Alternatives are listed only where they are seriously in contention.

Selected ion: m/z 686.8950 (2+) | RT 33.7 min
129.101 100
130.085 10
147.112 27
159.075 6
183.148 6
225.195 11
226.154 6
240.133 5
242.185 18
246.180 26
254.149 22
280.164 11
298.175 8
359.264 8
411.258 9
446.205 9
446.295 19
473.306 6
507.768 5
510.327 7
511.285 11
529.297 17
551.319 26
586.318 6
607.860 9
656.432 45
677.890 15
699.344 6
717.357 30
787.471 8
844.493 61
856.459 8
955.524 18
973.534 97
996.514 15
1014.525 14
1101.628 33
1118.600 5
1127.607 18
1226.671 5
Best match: GTLKEGMPISLVK
Confidence: near certain
Chemical formula: C61H109N15O18S
Calculated mass: 1371.7796 Da
Bond coverage: 10 of 12
Protein match: Large ribosomal subunit assembly factor BipA (bipA, A5FA32)
Position in protein: 227-239
Stretches of unproven order: G1-T2, P8-I9
Fragment ions: 147.112 (y1+) | 246.180 (y2+) | 359.264 (y3+) | 446.295 (y4+) | 656.432 (y6+) | 787.471 (y7+) | 844.493 (y8+) | 973.534 (y9+) | 1101.628 (y10+) | 551.319 (y10++) | 607.860 (y11++) | 159.075 (b2+) | 529.297 (b5+) | 586.318 (b6+) | 717.357 (b7+) | 1014.525 (b10+) | 507.768 (b10++) | 1127.607 (b11+) | 1226.671 (b12+) | 129.101 (y1-H2O+) | 130.085 (y1-NH3+) | 955.524 (y9-H2O+) | 254.149 (b3-H2O+) | 511.285 (b5-H2O+) | 699.344 (b7-H2O+) | 996.514 (b10-H2O+) | 677.890 (p-H2O++) | 242.185 (int(LK)) | 280.164 (int(PIS-H2O)) | 298.175 (int(PIS)) | 411.258 (int(PISL)) | 446.205 (int(KEGM)) | 510.327 (int(PISLV))

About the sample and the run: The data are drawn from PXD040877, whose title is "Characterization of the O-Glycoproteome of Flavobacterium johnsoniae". The sample analysed here came from Flavobacterium johnsoniae UW101. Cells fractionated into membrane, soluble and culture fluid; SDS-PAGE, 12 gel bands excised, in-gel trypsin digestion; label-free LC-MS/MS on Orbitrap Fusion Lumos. The sample: strain: UW101; extract: SDS-PAGE gel bands, trypsin digest. Digestion enzyme: trypsin. The instrument used was Orbitrap Fusion Lumos.